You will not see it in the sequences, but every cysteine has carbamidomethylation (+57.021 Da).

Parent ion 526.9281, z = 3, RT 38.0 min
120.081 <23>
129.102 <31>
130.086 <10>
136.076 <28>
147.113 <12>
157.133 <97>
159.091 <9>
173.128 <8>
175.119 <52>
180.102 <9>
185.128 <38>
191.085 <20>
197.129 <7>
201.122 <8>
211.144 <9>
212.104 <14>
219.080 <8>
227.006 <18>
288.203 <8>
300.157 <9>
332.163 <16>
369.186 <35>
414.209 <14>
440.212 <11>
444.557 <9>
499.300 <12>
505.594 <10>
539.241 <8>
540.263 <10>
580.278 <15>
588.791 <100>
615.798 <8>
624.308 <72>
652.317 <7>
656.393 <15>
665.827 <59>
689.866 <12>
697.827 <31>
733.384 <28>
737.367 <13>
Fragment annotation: 120.08: imm F, 157.13: a2, 175.12: y1, 185.13: b2, 191.09: int M(ox)A-CO, 212.10: int PN, 219.08: int M(ox)A, 332.16: b3, 369.19: y6++, 440.21: int PNLD, 505.59: precursor-CH4SO+++, 540.26: y9++, 580.28: y10-NH3++, 588.79: y10++, 615.80: y11-NH3++, 624.31: y11++, 665.83: y12-CH4SO++, 697.83: y12++, 737.37: y6
Ranking:
1. ALM(ox)APNLDSFGRDR	90%
Mods: oxidation on M3
Elemental formula: C66H107N21O22S
Precursor error: +0.3 ppm
Backbone bonds with an ion: 6 of 13
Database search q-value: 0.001
Taxon: Homo sapiens
Observed mass: 1577.762 Da
Residues the ladder does not order: A1-L2, N6-D8, S9-D13

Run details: The sample was taken from Homo sapiens. The protease here was trypsin. MS instrument: Orbitrap Exploris 480 | fragmentation: HCD.